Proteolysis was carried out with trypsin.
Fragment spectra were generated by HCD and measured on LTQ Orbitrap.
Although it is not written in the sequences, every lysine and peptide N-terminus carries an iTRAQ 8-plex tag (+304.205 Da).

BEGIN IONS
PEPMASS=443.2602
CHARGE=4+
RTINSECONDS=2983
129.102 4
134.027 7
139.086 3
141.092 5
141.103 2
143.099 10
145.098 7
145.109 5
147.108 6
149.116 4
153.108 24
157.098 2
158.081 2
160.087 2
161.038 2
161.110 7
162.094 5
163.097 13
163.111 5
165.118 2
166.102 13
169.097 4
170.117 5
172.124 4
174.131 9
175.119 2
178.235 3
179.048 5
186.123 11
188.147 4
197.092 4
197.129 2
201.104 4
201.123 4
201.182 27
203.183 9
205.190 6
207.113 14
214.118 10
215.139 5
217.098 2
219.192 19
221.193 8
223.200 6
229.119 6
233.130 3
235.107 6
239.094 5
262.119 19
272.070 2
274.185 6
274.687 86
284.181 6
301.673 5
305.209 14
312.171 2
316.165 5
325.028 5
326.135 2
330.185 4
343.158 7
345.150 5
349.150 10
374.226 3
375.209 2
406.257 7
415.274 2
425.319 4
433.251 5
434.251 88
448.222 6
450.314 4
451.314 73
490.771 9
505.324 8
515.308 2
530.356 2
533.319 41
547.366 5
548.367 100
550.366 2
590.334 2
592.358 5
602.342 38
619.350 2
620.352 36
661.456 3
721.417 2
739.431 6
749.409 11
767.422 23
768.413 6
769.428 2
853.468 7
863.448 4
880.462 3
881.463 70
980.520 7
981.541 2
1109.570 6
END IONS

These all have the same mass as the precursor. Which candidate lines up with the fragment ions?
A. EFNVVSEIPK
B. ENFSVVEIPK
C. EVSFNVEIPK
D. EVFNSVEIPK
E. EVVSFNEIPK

The answer is C. For the b and y ions, the match counts are 7 for A, 8 for B, 12 for C, 10 for D and 9 for E.

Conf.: high, 99%
Peak identities: 451.314 -> y1, 548.367 -> y2, 274.687 -> y2++, 661.456 -> y3, 619.350 -> y8++, 434.251 -> b1, 533.319 -> b2, 620.352 -> b3, 767.422 -> b4, 881.463 -> b5, 980.520 -> b6, 1109.570 -> b7, 530.356 -> y2-H2O, 515.308 -> b2-H2O, 602.342 -> b3-H2O, 749.409 -> b4-H2O, 863.448 -> b5-H2O, 406.257 -> a1, 505.324 -> a2, 592.358 -> a3, 853.468 -> a5, 186.123 -> int NV-CO, 207.113 -> int SF-CO, 214.118 -> int NV, 217.098 -> int SF-H2O, 235.107 -> int SF, 262.119 -> int FN, 343.158 -> int NVE, 349.150 -> int SFN, 305.209 -> whole tag